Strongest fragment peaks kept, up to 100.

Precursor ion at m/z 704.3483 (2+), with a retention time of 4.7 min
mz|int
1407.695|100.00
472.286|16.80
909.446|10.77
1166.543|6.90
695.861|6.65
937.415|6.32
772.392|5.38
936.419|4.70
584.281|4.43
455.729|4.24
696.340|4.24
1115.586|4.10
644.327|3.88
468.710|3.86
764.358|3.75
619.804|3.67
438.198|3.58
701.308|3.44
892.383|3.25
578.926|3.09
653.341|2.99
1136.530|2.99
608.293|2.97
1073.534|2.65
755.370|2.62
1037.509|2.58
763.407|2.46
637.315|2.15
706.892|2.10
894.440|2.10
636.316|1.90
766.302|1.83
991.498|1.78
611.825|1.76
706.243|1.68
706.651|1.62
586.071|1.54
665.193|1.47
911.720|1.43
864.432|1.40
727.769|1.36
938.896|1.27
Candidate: [Carbamidomethyl]-IAEGAHQGDPLSR
ID confidence: 70%
Precursor neutral mass: 1406.682 Da
Peak assignments:
mz,ion
472.29,y4
644.33,y6
772.39,y7
909.45,y8
1037.51,y10
1166.54,y11
636.32,b6
764.36,b7
936.42,b9
468.71,b9²⁺
755.37,y7-NH3
608.29,b12-H2O²⁺
1407.70,p

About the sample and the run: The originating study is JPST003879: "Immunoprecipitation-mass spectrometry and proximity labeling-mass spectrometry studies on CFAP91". The sample comes from Mus musculus. The study asks which proteins interact with or lie close to the radial spoke 3 protein CFAP91 in mouse testis and sperm. Testis lysates from wild-type mice and from Cfap91 knockout mice rescued with a CFAP91-BioID2-3xFLAG transgene were immunoprecipitated with anti-FLAG. Sperm from the same genotypes were biotin-labelled and streptavidin pull-downs were analysed by LC-MS/MS. The sample: method: nanoLC-MS/MS, timsTOF Pro. The peptides result from digestion with trypsin.